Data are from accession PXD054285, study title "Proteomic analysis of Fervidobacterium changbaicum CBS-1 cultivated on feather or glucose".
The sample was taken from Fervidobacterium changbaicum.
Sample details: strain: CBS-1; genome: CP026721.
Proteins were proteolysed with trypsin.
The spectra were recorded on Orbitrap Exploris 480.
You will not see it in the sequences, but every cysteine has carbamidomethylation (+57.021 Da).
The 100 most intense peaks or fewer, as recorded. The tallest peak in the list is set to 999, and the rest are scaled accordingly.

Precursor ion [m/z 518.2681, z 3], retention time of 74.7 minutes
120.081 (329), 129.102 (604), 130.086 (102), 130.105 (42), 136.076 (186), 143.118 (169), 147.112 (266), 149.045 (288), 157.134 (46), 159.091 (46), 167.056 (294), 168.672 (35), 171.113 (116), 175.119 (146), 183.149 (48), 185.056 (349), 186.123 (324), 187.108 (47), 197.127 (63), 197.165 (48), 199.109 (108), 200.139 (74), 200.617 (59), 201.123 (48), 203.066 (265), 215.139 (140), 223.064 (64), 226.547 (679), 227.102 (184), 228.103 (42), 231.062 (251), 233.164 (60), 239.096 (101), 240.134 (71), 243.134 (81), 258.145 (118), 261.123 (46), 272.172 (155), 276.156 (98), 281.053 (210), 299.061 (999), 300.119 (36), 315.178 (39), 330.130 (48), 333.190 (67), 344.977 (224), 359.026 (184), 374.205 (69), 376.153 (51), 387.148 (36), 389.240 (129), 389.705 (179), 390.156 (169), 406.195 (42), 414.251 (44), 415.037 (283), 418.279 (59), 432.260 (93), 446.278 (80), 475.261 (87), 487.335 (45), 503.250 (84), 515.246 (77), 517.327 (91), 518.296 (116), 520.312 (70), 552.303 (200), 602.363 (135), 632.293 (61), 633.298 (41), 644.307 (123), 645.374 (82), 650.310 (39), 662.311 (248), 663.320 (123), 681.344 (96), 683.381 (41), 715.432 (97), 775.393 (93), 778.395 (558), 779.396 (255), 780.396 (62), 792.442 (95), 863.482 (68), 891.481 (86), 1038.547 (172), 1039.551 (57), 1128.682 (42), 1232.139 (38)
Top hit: DDVGKFLPEYLEK
Confidence: 99%
Next best: none in contention
Mods: none
Calculated mass: 1551.7821 Da
Error: +0.3 ppm
Matched intensity: 42%
Backbone bonds with an ion: 11 of 12
Source protein: Pyruvate, phosphate dikinase (CBS1_01605, A0ABX5QQD2)
Observed mass: 1551.782 Da
Order not fixed by the main ion series: none
Interpreted peaks: imm(F) 120.081, y1-18 129.102, y1-17 130.086, y1-18 isotope 130.105, imm(Y) 136.076, y1 147.112, a2 203.066, b2 231.062, y2-18 258.145, y2 276.156, b3 330.130, int. GKF 333.190, b4 387.148, y3 389.240, y6^2 389.705, int. EYL 406.195, int. VGKF 432.260, int. GKFL 446.278, int. LPEY 503.250, b5 515.246, y4 552.303, int. PEYLE 632.293, int. PEYLE isotope 633.298, b6-18 644.307, b6 662.311, b6 isotope 663.320, y5 681.344, b7 775.393, y6 778.395, y6 isotope 779.396, y6 2nd isotope 780.396, y7 891.481, y8 1038.547, y8 isotope 1039.551